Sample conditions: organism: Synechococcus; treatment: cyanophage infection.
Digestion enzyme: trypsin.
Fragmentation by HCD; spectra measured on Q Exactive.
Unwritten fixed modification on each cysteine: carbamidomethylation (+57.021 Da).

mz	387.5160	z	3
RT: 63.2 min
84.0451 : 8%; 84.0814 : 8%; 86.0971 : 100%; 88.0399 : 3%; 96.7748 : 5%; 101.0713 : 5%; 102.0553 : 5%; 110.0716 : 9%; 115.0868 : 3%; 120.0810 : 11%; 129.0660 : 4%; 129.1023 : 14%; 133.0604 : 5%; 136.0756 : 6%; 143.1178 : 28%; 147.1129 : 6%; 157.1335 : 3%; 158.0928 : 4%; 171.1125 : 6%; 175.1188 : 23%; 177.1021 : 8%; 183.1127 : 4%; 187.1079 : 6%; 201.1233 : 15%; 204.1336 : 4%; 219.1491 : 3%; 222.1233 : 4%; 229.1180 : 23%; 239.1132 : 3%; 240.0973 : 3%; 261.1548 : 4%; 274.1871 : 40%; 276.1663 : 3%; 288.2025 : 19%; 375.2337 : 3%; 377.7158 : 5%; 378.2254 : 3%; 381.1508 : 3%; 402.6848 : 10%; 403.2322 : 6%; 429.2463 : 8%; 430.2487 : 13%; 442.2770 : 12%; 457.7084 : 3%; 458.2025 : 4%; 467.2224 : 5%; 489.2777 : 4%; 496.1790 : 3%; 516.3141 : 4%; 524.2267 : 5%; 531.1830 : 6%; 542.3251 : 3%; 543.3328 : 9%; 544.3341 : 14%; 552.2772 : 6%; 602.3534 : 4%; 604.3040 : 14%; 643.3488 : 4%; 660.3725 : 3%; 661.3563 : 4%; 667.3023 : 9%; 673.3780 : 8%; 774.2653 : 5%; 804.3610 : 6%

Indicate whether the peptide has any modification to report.
The answer is no.

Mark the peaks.
Q-NH3 immonium (84.0451), L/I immonium (86.0971), D immonium (88.0399), Q immonium (101.0713), H immonium (110.0716), Y immonium (136.0756), y1-NH3 (158.0928), y1 (175.1188), a2 (201.1233), b2 (229.1180), y2 (274.1871), internal-DQH (381.1508), y6 2+ (402.6848), y7-H2O 2+ (457.7084), y7-NH3 2+ (458.2025), internal-DQHD (496.1790), y8 2+ (524.2267), internal-HDYD (531.1830), y4 (552.2772), y5 (667.3023), y6 (804.3610)

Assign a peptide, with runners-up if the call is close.
1. IDQHDYDVR: near certain